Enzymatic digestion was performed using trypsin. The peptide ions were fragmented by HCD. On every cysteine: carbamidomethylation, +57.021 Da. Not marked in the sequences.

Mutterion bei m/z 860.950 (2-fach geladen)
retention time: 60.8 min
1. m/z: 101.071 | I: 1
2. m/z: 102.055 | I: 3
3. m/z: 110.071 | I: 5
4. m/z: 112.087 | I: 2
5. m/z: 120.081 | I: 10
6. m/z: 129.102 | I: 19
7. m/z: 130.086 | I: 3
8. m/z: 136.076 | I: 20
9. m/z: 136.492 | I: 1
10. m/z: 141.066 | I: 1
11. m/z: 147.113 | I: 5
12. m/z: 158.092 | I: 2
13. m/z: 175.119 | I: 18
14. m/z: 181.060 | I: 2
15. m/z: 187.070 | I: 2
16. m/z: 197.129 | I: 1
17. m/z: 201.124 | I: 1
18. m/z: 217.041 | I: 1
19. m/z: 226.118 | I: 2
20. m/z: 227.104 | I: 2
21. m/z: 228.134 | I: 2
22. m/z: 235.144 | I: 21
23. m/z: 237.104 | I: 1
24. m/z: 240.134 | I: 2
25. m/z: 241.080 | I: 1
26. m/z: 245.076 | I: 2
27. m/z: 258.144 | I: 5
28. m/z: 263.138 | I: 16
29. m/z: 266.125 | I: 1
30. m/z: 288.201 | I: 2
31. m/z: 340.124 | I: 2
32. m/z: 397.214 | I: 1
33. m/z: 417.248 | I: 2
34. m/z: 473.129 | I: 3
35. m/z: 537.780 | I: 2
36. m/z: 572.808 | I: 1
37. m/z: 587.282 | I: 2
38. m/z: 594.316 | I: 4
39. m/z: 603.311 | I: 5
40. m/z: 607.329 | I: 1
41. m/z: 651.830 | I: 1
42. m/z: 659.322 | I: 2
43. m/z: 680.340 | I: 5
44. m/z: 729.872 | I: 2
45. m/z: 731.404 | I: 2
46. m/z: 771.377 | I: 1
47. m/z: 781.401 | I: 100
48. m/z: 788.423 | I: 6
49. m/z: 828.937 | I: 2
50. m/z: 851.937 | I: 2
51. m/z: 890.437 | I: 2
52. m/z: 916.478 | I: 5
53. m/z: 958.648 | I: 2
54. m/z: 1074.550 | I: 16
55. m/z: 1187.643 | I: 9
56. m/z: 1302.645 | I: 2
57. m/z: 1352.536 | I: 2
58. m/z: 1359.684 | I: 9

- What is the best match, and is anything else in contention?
  VYVGN(deam)LGTGAGKGELER [high, 99%]

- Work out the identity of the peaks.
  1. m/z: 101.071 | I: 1 ?
2. m/z: 102.055 | I: 3 E immonium
3. m/z: 110.071 | I: 5 ?
4. m/z: 112.087 | I: 2 R-NH3 immonium
5. m/z: 120.081 | I: 10 ?
6. m/z: 129.102 | I: 19 ?
7. m/z: 130.086 | I: 3 ?
8. m/z: 136.076 | I: 20 Y immonium
9. m/z: 136.492 | I: 1 ?
10. m/z: 141.066 | I: 1 ?
11. m/z: 147.113 | I: 5 ?
12. m/z: 158.092 | I: 2 y1-NH3
13. m/z: 175.119 | I: 18 y1
14. m/z: 181.060 | I: 2 ?
15. m/z: 187.070 | I: 2 int. GE
16. m/z: 197.129 | I: 1 ?
17. m/z: 201.124 | I: 1 ?
18. m/z: 217.041 | I: 1 ?
19. m/z: 226.118 | I: 2 ?
20. m/z: 227.104 | I: 2 ?
21. m/z: 228.134 | I: 2 ?
22. m/z: 235.144 | I: 21 a2
23. m/z: 237.104 | I: 1 ?
24. m/z: 240.134 | I: 2 ?
25. m/z: 241.080 | I: 1 ?
26. m/z: 245.076 | I: 2 ?
27. m/z: 258.144 | I: 5 ?
28. m/z: 263.138 | I: 16 b2
29. m/z: 266.125 | I: 1 ?
30. m/z: 288.201 | I: 2 ?
31. m/z: 340.124 | I: 2 ?
32. m/z: 397.214 | I: 1 ?
33. m/z: 417.248 | I: 2 y3
34. m/z: 473.129 | I: 3 ?
35. m/z: 537.780 | I: 2 y11^2
36. m/z: 572.808 | I: 1 ?
37. m/z: 587.282 | I: 2 ?
38. m/z: 594.316 | I: 4 y12^2
39. m/z: 603.311 | I: 5 y5
40. m/z: 607.329 | I: 1 ?
41. m/z: 651.830 | I: 1 y13^2
42. m/z: 659.322 | I: 2 ?
43. m/z: 680.340 | I: 5 y14^2
44. m/z: 729.872 | I: 2 y15^2
45. m/z: 731.404 | I: 2 y6
46. m/z: 771.377 | I: 1 ?
47. m/z: 781.401 | I: 100 ?
48. m/z: 788.423 | I: 6 y7
49. m/z: 828.937 | I: 2 ?
50. m/z: 851.937 | I: 2 parent-H2O^2
51. m/z: 890.437 | I: 2 ?
52. m/z: 916.478 | I: 5 y9
53. m/z: 958.648 | I: 2 ?
54. m/z: 1074.550 | I: 16 y11
55. m/z: 1187.643 | I: 9 y12
56. m/z: 1302.645 | I: 2 y13
57. m/z: 1352.536 | I: 2 ?
58. m/z: 1359.684 | I: 9 y14

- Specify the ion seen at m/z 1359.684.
  The peak at m/z 1359.684 is the ion y14, which here means the last 14 residues (GNLGTGAGKGELER), charge 1+.

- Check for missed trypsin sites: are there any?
  Count: 1. Location: after K12.

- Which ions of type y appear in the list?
  y1, y3, y5, y6, y7, y9, y11, y12, y13, y14 and y15.